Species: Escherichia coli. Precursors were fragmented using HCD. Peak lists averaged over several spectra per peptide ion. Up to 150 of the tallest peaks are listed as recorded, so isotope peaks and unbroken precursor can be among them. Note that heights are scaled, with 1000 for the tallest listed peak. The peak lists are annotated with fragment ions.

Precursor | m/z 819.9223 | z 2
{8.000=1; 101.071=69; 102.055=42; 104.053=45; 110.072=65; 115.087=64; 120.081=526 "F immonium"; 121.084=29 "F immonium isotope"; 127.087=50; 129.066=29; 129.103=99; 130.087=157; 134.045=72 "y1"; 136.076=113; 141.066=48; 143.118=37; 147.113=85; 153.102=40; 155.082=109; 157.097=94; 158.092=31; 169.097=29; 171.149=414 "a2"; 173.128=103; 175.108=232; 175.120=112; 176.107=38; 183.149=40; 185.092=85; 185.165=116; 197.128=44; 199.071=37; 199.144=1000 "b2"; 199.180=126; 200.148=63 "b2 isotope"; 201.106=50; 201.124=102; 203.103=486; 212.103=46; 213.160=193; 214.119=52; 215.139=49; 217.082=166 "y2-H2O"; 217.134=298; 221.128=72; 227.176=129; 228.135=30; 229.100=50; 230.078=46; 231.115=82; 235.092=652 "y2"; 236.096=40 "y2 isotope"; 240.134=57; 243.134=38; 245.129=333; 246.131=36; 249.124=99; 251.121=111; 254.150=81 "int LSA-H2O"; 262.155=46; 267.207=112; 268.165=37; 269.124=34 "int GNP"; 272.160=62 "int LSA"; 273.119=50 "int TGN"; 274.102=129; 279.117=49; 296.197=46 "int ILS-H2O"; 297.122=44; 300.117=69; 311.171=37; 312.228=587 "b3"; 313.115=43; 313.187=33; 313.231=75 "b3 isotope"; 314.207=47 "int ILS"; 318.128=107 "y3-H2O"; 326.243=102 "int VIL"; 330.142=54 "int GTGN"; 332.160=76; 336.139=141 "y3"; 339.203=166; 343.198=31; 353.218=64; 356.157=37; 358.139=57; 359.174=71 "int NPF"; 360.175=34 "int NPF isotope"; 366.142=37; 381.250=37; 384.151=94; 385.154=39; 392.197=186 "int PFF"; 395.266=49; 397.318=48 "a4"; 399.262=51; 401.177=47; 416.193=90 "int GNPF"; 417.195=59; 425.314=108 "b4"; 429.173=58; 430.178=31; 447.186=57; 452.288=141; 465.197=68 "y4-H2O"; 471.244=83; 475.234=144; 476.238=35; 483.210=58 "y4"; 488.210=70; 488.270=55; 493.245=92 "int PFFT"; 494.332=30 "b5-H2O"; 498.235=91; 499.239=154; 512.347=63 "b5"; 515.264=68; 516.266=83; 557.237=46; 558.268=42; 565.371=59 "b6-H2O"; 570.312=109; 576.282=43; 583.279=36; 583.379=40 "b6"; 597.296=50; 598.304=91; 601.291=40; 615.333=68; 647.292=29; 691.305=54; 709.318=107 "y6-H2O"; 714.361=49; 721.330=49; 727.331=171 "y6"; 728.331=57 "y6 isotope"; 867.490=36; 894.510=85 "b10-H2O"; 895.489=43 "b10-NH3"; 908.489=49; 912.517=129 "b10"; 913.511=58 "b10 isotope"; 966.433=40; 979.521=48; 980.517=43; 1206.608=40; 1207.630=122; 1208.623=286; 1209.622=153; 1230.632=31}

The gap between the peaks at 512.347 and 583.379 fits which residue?
Delta = 71.032; match: alanine (A) (residue mass 71.037).

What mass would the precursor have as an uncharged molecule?
1637.830 Da; that is (m/z − 1.00728) times 2.

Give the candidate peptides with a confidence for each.
VVILSAGTGNPFFTTD (firm)